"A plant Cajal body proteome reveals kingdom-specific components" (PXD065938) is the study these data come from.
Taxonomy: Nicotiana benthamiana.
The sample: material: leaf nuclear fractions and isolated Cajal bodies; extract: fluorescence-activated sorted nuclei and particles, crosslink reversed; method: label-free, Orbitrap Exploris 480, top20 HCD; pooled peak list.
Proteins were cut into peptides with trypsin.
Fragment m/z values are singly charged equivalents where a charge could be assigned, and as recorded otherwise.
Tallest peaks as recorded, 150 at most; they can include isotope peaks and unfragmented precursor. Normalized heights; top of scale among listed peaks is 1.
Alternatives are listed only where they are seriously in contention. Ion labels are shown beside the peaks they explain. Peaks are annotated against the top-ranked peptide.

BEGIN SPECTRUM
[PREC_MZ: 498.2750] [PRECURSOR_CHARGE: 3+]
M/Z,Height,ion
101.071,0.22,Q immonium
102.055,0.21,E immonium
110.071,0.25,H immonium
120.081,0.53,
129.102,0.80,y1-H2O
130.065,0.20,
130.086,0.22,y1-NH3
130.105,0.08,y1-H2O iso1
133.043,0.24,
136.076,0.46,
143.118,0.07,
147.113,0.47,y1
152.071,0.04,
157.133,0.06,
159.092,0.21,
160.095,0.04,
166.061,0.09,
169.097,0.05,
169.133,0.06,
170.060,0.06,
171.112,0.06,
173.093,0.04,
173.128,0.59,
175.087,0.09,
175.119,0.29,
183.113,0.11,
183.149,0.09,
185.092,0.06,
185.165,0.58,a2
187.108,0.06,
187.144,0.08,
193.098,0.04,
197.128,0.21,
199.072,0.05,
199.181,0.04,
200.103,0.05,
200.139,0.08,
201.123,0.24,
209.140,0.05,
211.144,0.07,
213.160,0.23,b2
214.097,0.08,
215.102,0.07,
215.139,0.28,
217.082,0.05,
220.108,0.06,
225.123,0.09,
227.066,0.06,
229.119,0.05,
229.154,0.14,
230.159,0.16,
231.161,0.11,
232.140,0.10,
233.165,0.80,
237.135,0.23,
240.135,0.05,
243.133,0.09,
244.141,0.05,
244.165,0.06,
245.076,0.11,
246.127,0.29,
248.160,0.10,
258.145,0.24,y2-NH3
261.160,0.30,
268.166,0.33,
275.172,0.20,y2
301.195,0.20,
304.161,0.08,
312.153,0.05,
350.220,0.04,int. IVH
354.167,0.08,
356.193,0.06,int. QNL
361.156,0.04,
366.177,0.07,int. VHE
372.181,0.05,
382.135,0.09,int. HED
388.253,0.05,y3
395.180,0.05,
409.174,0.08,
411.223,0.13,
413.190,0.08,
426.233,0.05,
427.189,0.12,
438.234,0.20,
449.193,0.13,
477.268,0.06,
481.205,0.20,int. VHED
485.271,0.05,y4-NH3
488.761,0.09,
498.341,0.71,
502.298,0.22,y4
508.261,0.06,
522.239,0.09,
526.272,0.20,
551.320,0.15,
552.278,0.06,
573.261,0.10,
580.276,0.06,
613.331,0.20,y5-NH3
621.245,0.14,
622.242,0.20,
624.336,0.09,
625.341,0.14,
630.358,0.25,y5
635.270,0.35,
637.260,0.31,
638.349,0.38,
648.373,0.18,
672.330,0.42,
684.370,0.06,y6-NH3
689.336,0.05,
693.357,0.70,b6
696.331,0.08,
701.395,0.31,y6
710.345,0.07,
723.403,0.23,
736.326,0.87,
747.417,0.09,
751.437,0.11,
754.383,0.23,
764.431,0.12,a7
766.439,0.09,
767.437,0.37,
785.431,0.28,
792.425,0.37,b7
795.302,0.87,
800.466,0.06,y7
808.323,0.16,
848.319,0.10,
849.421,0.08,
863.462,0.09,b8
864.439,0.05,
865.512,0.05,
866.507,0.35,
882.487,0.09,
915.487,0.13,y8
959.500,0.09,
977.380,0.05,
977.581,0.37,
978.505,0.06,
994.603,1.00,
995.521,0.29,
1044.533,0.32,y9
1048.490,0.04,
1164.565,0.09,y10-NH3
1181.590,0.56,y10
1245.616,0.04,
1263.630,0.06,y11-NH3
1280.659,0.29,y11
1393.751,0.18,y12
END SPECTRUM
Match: VIVHEDVAQNLQK (prob. 0.99)
PTMs: none; Formula: C65H109N19O21; Mass error: -0.9 ppm; Bond coverage: 12 of 12; Neutral mass: 1491.803 Da